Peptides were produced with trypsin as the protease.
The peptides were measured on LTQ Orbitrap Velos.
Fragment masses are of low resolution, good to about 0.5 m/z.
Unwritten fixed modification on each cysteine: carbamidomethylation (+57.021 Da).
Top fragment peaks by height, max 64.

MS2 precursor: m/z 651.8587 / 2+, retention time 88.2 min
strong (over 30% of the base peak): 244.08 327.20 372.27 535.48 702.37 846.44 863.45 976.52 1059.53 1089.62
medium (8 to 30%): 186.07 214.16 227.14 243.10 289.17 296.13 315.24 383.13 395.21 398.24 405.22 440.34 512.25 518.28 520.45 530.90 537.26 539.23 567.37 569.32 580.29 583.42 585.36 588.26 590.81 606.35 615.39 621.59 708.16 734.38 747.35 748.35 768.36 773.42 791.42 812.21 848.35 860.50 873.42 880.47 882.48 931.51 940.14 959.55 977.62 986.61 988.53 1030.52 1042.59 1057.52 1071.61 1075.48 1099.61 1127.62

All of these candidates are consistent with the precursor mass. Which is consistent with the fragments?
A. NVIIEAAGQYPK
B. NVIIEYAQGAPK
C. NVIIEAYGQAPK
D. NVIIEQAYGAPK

Answer D: NVIIEQAYGAPK.

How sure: 99%
Peak identities: a2 = 186.07, b2 = 214.16, y2-NH3 = 227.14, y2 = 244.08, y3 = 315.24, b3 = 327.20, y4 = 372.27, b4 = 440.34, y5-NH3 = 518.28, y5 = 535.48, b5 = 569.32, y6 = 606.35, y7 = 734.38, b7 = 768.36, y8-NH3 = 846.44, y8 = 863.45, b8 = 931.51, y9-NH3 = 959.55, y9 = 976.52, y9 isotope = 977.62, b9 = 988.53, b10-NH3 = 1042.59, b10 = 1059.53, y10-H2O = 1071.61, y10 = 1089.62